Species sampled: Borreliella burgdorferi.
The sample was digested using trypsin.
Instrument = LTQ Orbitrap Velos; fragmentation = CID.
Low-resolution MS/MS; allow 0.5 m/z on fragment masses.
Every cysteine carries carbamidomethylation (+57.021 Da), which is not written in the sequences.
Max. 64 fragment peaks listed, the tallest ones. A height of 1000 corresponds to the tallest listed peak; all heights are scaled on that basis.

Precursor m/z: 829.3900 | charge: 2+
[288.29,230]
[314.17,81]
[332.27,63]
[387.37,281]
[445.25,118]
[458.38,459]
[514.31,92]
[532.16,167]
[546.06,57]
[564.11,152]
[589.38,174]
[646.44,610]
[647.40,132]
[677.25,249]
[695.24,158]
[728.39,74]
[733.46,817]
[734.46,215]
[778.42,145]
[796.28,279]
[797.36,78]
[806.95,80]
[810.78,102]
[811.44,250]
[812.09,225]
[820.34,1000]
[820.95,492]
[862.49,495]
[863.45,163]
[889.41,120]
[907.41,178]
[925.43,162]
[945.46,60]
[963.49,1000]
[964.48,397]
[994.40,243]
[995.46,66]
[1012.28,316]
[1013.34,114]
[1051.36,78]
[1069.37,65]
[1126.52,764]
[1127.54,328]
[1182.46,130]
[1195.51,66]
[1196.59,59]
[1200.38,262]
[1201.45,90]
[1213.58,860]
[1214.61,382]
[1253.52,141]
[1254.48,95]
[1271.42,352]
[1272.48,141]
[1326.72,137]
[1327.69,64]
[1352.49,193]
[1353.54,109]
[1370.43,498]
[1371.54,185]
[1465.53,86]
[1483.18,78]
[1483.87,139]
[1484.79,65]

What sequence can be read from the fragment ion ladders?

In neutral form, the 2+ precursor at m/z 829.3900 has a mass of 1656.765 Da.

y ladder from the C-terminus, baseline water + proton = 19.018:
y2 288.29: +269.27 = tentatively L/I + R, order unknown
y3 387.37: +99.08 = V
y4 458.38: +71.01 = A
y5 589.38: +131.00 = M
y6 646.44: +57.06 = G
y7 733.46: +87.02 = S
y8 862.49: +129.03 = E
y9 963.49: +101.00 = T
y10 1126.52: +163.03 = Y
y11 1213.58: +87.06 = S
y12 1326.72: +113.14 = L/I
Remaining mass between the last y ion and MH+: 331.05 = an unresolved gap

Reading the b ions from the N-terminus, with a proton (1.007) as the start:
b(n) 332.27: +331.26 = an unresolved gap
b(n) 445.25: +112.98 = L/I
b(n) 532.16: +86.91 = S
b(n) 695.24: +163.08 = Y
b(n) 796.28: +101.04 = T
b(n) 925.43: +129.15 = E
b(n) 1012.28: +86.85 = S
b(n) 1069.37: +57.09 = G
b(n) 1200.38: +131.01 = M
b(n) 1271.42: +71.04 = A
b(n) 1370.43: +99.01 = V
b(n) 1483.87: +113.44 = L/I
Last b ion to whole peptide (MH+, less water): 155.89 = R

Combined: {331.26}LSYTESGMAVLR. These steps give only the mass of each gap. L is written for L/I.

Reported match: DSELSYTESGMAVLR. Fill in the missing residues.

- DSE: calculated 331.102, observed 331.26
The peptide's calculated mass is 1656.767 Da.

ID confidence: 99%
Fragment matches: 288.29: y(2), 387.37: y(3), 458.38: y(4), 589.38: y(5), 646.44: y(6), 733.46: y(7), 862.49: y(8), 963.49: y(9), 1126.52: y(10), 564.11: y(10) 2+, 1213.58: y(11), 1326.72: y(12), 728.39: y(13) 2+, 332.27: b(3), 445.25: b(4), 532.16: b(5), 695.24: b(6), 796.28: b(7), 925.43: b(8), 1012.28: b(9), 1069.37: b(10), 1200.38: b(11), 1271.42: b(12), 1370.43: b(13), 1483.87: b(14), 945.46: y(9)-H2O, 1195.51: y(11)-H2O, 314.17: b(3)-H2O, 514.31: b(5)-H2O, 677.25: b(6)-H2O, 778.42: b(7)-H2O, 907.41: b(8)-H2O, 994.40: b(9)-H2O, 1051.36: b(10)-H2O, 1182.46: b(11)-H2O, 1253.52: b(12)-H2O, 1352.49: b(13)-H2O, 1465.53: b(14)-H2O, 820.34: prec-H2O 2+, 647.40: y(6) isotope, 734.46: y(7) isotope, 797.36: b(7) isotope, 863.45: y(8) isotope, 964.48: y(9) isotope, 995.46: b(9)-H2O isotope, 1013.34: b(9) isotope, 1127.54: y(10) isotope, 1201.45: b(11) isotope, 1214.61: y(11) isotope, 1254.48: b(12)-H2O isotope, 1272.48: b(12) isotope, 1327.69: y(12) isotope, 1353.54: b(13)-H2O isotope, 1371.54: b(13) isotope, 1484.79: b(14) isotope